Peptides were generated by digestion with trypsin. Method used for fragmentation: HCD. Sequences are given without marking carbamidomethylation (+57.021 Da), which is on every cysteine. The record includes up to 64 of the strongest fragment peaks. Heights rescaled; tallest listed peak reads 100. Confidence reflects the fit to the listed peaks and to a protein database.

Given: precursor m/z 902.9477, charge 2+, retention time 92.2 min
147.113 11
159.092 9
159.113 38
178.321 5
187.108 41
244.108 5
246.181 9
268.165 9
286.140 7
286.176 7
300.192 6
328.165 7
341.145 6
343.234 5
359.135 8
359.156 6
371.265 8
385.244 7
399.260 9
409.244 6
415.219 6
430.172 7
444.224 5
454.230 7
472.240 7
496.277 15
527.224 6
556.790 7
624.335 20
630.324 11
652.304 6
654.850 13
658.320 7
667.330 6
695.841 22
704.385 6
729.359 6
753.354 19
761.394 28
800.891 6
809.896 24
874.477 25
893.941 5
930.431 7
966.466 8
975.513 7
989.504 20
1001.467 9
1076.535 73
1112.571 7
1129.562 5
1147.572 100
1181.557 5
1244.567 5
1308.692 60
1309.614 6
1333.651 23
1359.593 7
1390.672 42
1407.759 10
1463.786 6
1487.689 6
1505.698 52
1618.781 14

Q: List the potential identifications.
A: {"SVIDGWASDLHQSYVK": "firm, 99%"}

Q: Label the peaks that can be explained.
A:
- 147.113: y1
- 159.092: immonium W
- 159.113: a2
- 187.108: b2
- 244.108: int. GW
- 246.181: y2
- 286.140: int. IDG
- 300.192: b3
- 359.135: int. DGW
- 409.244: y3
- 415.219: b4
- 430.172: int. DGWA
- 454.230: b5-H2O
- 472.240: b5
- 496.277: y4
- 624.335: y5
- 630.324: a6
- 658.320: b6
- 667.330: y11++
- 695.841: y12++
- 729.359: b7
- 753.354: y13++
- 761.394: y6
- 800.891: y14-H2O++
- 809.896: y14++
- 874.477: y7
- 893.941: p-H2O++
- 989.504: y8
- 1076.535: y9
- 1129.562: y10-H2O
- 1147.572: y10
- 1181.557: b11
- 1309.614: b12
- 1333.651: y11
- 1390.672: y12
- 1487.689: y13-H2O
- 1505.698: y13
- 1618.781: y14
Apparently also in the isolation window: LTAIVPVHFVGEEAPVK [z=2] - b3 286.176, y3 343.234, b4 399.260, y9 975.513, y10 1112.571, y12 1308.692, y13 1407.759, b14 1463.786